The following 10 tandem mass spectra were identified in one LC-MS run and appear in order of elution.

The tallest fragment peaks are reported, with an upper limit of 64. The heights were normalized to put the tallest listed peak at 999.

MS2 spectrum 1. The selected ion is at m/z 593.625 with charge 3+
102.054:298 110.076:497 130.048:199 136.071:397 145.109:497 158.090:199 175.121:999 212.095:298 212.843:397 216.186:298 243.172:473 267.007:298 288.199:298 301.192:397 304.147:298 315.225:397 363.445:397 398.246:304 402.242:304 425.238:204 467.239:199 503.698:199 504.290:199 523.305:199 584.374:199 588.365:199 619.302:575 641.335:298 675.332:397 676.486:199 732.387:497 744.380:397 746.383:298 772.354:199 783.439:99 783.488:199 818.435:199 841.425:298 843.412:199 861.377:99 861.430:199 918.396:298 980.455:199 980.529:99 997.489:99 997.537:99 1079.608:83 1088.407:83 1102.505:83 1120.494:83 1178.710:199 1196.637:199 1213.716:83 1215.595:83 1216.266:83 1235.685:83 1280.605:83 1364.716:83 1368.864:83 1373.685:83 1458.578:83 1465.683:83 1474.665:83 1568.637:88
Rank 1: [iTRAQ4plex]-VSASADNEELSVEER
Certainty: 0.90
Matched intensity: 30%; Source protein: 14-3-3 protein (COLO4_12022, A0A1R3K2D9); Species: Corchorus olitorius
Ion assignments:
- 175.121: y1
- 619.302: y5
- 732.387: y6
- 145.109: whole tag
- 675.332: b6
- 402.242: b3
- 102.054: imm E
- 216.186: a1
- 158.090: y1-NH3
- 772.354: b7-NH3
- 843.412: y7-H2O
- 861.430: y7

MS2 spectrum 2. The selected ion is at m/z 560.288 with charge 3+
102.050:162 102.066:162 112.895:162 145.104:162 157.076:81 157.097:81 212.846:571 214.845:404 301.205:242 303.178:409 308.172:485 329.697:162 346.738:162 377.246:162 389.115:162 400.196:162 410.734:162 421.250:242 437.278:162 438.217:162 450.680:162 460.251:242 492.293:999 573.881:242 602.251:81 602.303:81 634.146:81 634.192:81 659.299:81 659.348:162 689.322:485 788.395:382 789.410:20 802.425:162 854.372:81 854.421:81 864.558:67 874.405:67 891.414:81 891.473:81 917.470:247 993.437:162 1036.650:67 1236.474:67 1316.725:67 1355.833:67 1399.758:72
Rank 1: [iTRAQ4plex]-YIAVGNEVSPSDQR
Certainty: 0.90
Matched intensity: 36%; Source protein: glucan endo-1,3-beta-D-glucosidase (COLO4_36470, A0A1R3G8P9); Species: Corchorus olitorius
Ion assignments:
- 492.293: b3
- 308.172: b1
- 689.322: y6
- 303.178: y2
- 788.395: y7
- 421.250: b2
- 400.196: y3-H2O
- 891.473: b7

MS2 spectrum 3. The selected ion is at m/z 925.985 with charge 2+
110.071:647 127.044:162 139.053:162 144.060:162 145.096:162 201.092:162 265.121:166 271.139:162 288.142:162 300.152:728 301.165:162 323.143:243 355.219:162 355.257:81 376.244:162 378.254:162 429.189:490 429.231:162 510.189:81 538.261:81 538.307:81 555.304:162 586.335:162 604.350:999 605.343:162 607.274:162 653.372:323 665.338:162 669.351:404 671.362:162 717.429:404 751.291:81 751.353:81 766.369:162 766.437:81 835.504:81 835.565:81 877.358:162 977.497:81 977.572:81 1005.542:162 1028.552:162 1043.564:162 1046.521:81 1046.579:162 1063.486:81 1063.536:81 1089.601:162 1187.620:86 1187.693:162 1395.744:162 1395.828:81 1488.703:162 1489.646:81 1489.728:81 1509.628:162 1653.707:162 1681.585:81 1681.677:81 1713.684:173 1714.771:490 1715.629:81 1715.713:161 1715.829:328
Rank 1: [Acetyl]-ASVEVHPAETALPESK[iTRAQ4plex]
Certainty: 0.90
Matched intensity: 30%; Source protein: Uncharacterized protein (COLO4_31892, A0A1R3H300); Species: Corchorus olitorius
Ion assignments:
- 604.350: y4
- 300.152: b3
- 110.071: imm H
- 717.429: y5
- 201.092: b2
- 378.254: y2
- 586.335: y4-H2O
- 665.338: b6
- 1089.601: y9
- 1063.486: b10

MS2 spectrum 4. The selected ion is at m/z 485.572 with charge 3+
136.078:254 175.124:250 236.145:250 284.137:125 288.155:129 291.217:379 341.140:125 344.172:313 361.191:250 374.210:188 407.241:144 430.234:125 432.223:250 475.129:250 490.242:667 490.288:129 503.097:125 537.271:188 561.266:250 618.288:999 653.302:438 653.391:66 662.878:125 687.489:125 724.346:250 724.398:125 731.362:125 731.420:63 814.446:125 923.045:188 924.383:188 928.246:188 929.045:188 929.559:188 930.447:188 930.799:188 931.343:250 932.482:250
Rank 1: [iTRAQ4plex]-EASEGIAYEWR
Certainty: 0.99
Matched intensity: 40%; Source protein: Phospholipase C, phosphatidylinositol-specific, X domain-containing protein (COLO4_11439, A0A1R3K4S3); Species: Corchorus olitorius
Ion assignments:
- 618.288: b5
- 490.242: y3
- 653.302: y4
- 344.172: y2-NH3
- 136.078: imm Y
- 724.346: y5
- 432.223: b3
- 561.266: b4

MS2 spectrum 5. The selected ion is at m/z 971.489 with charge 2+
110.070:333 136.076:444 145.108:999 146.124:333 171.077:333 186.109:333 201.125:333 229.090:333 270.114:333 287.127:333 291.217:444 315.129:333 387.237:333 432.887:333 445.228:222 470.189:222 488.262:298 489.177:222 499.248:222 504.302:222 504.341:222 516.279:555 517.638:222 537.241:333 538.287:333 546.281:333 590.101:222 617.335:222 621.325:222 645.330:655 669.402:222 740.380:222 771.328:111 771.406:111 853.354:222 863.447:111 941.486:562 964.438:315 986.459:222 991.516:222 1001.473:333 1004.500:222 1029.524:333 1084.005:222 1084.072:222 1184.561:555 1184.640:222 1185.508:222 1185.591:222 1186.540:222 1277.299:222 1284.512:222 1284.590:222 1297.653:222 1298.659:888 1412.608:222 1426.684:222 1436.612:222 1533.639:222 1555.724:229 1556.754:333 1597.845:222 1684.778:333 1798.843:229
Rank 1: [iTRAQ4plex]-IEEELGADAVYAGASFR
Certainty: 0.90
Matched intensity: 30%; Source protein: phosphopyruvate hydratase (COLO4_29824, A0A1R3HD25); Species: Corchorus olitorius
Ion assignments:
- 145.108: whole tag
- 645.330: b4
- 941.486: y9
- 516.279: b3
- 1184.561: y12
- 136.076: imm Y
- 315.129: int GADA
- 387.237: b2
- 1001.473: b8
- 1684.778: y16
- 1555.724: y15
- 1297.653: y13
- 1426.684: y14

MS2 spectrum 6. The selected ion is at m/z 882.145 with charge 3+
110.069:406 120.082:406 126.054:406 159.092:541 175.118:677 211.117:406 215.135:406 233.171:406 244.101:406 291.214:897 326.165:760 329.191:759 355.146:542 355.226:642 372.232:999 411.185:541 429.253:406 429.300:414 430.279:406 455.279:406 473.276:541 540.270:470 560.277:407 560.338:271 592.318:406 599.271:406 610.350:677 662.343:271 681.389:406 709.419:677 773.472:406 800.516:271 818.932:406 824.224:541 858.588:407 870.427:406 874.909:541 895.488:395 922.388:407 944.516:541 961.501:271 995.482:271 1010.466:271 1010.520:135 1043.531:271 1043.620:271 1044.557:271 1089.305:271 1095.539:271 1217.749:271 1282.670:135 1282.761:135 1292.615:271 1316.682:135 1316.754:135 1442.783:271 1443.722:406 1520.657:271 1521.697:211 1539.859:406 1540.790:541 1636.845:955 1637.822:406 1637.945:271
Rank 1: [iTRAQ4plex]-AGVTHVWLPPPSQSVGPQGYLPGR
Certainty: 0.90
Matched intensity: 28%
Ion assignments:
- 372.232: b3
- 1636.845: y16
- 329.191: y3
- 175.118: y1
- 610.350: b5
- 709.419: b6
- 159.092: imm W
- 473.276: b4
- 110.069: imm H
- 455.279: b4-H2O
- 818.932: y16++
- 895.488: b7

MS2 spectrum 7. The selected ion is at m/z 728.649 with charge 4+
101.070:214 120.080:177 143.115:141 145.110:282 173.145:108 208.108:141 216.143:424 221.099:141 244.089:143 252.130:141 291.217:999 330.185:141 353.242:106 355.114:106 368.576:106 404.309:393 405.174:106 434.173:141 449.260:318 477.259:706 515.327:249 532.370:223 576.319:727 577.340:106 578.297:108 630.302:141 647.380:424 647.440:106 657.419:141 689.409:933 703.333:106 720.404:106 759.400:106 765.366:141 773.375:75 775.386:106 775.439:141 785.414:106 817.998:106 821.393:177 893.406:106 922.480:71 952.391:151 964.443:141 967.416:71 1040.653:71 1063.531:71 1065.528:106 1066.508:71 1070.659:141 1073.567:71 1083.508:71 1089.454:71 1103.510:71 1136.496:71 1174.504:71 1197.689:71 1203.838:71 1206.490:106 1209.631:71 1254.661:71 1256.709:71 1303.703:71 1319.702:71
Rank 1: [iTRAQ4plex]-ANFVLPAM[Oxidation]TNVHNALAAAGLQDQIK[iTRAQ4plex]
Certainty: 0.90
Matched intensity: 53%; Source protein: glucan endo-1,3-beta-D-glucosidase (COLO4_36470, A0A1R3G8P9); Species: Corchorus olitorius
Ion assignments:
- 291.217: y1
- 689.409: b5
- 576.319: b4
- 477.259: b3
- 216.143: b1
- 647.380: y4
- 449.260: a3
- 145.110: whole tag
- 515.327: y3-NH3
- 101.070: imm Q
- 120.080: imm F
- 775.439: y5
- 330.185: b2
- 720.404: y13-NH3++
- 785.414: b13++
- 1209.631: y22-NH3++
- 1254.661: b23++

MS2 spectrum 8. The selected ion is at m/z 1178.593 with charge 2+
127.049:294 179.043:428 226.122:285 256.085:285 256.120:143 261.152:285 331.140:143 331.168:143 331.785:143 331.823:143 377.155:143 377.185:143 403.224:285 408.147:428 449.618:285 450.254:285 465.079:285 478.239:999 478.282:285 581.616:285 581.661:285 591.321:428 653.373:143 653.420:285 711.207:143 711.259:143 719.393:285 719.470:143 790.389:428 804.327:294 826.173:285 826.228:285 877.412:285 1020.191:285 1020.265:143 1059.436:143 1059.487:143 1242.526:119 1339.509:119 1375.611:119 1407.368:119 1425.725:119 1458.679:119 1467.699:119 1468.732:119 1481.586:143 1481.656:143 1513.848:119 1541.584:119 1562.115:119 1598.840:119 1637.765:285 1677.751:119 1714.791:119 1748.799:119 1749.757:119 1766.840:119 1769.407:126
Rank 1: [iTRAQ4plex]-DAFLQAVNSFPQFGTADDIR
Certainty: 0.90
Matched intensity: 26%; Source protein: chitinase (COLO4_05343, A0A1R3KR90); Species: Corchorus olitorius
Ion assignments:
- 478.239: b3
- 591.321: b4
- 403.224: y3
- 450.254: a3
- 719.393: b5
- 877.412: y8-NH3
- 1637.765: y15
- 331.168: b2
- 1467.699: y13
- 1748.799: y16-NH3

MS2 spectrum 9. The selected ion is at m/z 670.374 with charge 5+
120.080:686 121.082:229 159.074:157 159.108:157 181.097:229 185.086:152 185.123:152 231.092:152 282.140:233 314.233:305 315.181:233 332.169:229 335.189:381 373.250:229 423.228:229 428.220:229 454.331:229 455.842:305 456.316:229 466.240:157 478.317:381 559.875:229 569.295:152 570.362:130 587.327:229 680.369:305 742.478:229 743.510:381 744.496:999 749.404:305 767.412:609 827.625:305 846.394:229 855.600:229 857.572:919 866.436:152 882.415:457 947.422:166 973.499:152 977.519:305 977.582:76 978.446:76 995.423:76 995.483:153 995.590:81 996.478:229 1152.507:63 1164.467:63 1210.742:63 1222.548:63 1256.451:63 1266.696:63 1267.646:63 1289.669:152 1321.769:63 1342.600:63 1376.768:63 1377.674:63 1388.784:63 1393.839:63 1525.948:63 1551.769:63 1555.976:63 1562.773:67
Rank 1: [iTRAQ4plex]-K[iTRAQ4plex]IVDIPPSALAFNPTTGAGTIIDSGTVFTR
Certainty: 0.90
Matched intensity: 37%; Source protein: Peptidase A1 (COLO4_20668, A0A1R3IXS2); Species: Corchorus olitorius
Ion assignments:
- 744.496: b4
- 857.572: b5
- 120.080: imm F
- 767.412: y7
- 882.415: y8
- 749.404: y7-H2O
- 680.369: y6
- 977.519: y9-H2O
- 423.228: y3
- 977.582: b16++
- 1377.674: y14-NH3
- 1393.839: b11

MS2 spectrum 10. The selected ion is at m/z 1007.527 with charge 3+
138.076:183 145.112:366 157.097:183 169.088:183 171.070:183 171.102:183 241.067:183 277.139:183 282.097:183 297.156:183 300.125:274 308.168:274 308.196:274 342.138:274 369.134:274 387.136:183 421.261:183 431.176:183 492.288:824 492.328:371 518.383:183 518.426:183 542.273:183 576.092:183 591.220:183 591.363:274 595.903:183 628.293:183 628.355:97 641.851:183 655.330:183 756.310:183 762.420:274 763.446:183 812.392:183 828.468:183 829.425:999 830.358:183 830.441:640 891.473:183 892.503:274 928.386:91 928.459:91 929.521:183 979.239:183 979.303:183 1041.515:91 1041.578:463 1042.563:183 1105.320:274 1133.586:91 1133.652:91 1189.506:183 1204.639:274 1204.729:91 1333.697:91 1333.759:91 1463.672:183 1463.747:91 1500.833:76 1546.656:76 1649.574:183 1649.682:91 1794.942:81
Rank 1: [iTRAQ4plex]-YIAVGNEIQPSDSVAQYLVPAMQNIR
Certainty: 0.90
Matched intensity: 28%; Source protein: glucan endo-1,3-beta-D-glucosidase (COLO4_21319, A0A1R3IU45); Species: Corchorus olitorius
Ion assignments:
- 829.425: y7
- 492.288: b3
- 1041.578: y9
- 308.168: b1
- 591.363: b4
- 762.420: b6
- 1204.639: y10
- 812.392: y7-NH3
- 421.261: b2
- 891.473: b7

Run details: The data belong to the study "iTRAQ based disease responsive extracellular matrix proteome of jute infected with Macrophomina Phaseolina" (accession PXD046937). Sampled organism(s): Corchorus olitorius. The study asks how the extracellular matrix (cell wall) proteome of jute seedlings changes over time after infection with the stem rot fungus Macrophomina phaseolina. An uninfected control and samples taken at 24, 48 and 96 hours post infection were labelled with iTRAQ 4-plex, pooled, split by SCX into eight fractions and analysed by LC-MS/MS, with four biological replicates described. Conditions of this sample: run type: fraction series; material: seedling extracellular matrix; extract: CaCl2-extracted cell wall proteins; itraq mix: uninfected control (114), Macrophomina phaseolina infected 24 h (115), 48 h (116), 96 h (117); fraction: SCX fraction 4. Cleavage enzyme: trypsin. The spectra were recorded on TripleTOF 6600.